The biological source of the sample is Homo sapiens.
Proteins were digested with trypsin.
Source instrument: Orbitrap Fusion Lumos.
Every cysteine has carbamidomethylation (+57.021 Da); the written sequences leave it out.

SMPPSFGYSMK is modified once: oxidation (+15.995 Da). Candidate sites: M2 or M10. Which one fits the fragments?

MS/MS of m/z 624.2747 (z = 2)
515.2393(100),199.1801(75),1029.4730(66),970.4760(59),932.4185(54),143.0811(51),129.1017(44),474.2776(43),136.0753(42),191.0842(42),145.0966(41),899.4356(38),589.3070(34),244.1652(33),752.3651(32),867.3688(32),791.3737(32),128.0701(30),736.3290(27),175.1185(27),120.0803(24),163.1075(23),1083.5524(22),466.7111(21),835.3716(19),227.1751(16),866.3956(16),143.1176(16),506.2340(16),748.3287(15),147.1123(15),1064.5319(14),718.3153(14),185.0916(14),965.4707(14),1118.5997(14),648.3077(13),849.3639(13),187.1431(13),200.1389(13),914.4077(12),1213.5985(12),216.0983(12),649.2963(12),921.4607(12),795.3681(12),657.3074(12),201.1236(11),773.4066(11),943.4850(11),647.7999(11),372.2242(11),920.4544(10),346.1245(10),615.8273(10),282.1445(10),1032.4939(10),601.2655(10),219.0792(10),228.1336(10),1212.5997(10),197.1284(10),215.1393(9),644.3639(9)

The site is M10, and the peptide is written SMPPSFGYSM[Oxidation]K. Supporting ion data: y(9)^2+ at 515.2393, y(8) at 932.4185 and y(9) at 1029.4730. Fit: M10, not M2.

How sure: almost certain, 99%
Peak identities:
515.2393 y(9)^2+
1029.4730 y(9)
932.4185 y(8)
129.1017 y(1)-H2O
136.0753 imm. Y
191.0842 a(2)
867.3688 b(8)
120.0803 imm. F
466.7111 y(8)^2+
835.3716 y(7)
506.2340 y(9)-H2O^2+
748.3287 y(6)
147.1123 y(1)
965.4707 y(9)-CH4SO
849.3639 b(8)-H2O
914.4077 y(8)-H2O
649.2963 internal PPSFGY
282.1445 internal PPS
601.2655 y(5)
219.0792 b(2)